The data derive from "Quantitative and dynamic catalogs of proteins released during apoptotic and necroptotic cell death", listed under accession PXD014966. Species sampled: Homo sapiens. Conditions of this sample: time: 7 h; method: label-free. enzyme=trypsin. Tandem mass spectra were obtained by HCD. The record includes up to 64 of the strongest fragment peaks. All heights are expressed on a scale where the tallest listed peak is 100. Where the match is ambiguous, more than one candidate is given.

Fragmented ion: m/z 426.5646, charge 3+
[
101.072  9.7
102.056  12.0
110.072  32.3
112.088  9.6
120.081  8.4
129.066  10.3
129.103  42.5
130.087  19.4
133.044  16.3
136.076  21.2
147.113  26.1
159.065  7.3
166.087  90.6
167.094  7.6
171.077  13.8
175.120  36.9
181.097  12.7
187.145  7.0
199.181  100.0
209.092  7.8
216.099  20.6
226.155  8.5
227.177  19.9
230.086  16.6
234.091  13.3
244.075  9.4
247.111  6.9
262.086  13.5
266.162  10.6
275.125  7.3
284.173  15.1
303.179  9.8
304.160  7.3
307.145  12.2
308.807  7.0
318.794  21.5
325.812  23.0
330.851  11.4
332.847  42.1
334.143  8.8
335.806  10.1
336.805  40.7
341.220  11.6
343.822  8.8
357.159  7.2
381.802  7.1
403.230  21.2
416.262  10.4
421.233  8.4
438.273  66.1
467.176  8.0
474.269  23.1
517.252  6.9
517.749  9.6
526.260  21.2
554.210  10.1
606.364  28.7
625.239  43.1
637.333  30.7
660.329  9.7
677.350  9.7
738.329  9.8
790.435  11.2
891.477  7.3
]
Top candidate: LIC[Carbamidomethyl]TIQQHHK
Est. probability: 99%
Mods: carbamidomethylation on C3; Elemental formula: C55H92N18O15S; Precursor mass error: +0.7 ppm; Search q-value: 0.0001; Species: Homo sapiens
Ion assignments: 147.11 [y1+] | 284.17 [y2+] | 421.23 [y3+] | 677.35 [y5+] | 790.44 [y6+] | 891.48 [y7+] | 526.26 [y8++] | 227.18 [b2+] | 129.10 [y1-H2O+] | 130.09 [y1-NH3+] | 266.16 [y2-H2O+] | 660.33 [y5-NH3+] | 517.25 [y8-H2O++] | 517.75 [y8-NH3++] | 199.18 [a2+] | 101.07 [Q immonium] | 110.07 [H immonium] | 133.04 [C(cam) immonium]